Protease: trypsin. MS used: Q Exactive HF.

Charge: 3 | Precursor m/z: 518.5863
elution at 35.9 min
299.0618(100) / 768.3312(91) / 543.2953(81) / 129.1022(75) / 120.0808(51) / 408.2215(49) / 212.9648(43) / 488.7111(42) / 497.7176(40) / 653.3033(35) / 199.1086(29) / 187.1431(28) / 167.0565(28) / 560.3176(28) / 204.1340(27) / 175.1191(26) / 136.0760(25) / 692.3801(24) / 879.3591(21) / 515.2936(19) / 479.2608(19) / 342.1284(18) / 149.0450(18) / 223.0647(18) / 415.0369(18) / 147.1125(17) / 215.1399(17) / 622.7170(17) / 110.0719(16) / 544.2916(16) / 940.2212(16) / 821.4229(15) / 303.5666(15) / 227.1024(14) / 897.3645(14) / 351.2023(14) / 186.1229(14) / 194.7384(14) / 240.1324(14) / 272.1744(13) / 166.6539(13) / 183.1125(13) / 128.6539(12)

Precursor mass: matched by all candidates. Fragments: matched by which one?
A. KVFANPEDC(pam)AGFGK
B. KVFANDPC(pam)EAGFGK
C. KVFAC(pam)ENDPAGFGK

Answer: A

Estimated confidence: almost certain
What each peak is: y1+ (147.1125), y2+ (204.1340), y3+ (351.2023), y4+ (408.2215), y5+ (479.2608), y5++ (240.1324), y6+ (653.3033), y7+ (768.3312), y8+ (897.3645), y9++ (497.7176), b5+ (560.3176), y1-H2O+ (129.1022), y2-H2O+ (186.1229), y8-H2O+ (879.3591), y9-H2O++ (488.7111), b5-NH3+ (543.2953), int PE-CO (199.1086), int PE (227.1024), int PED (342.1284), immonium F (120.0808)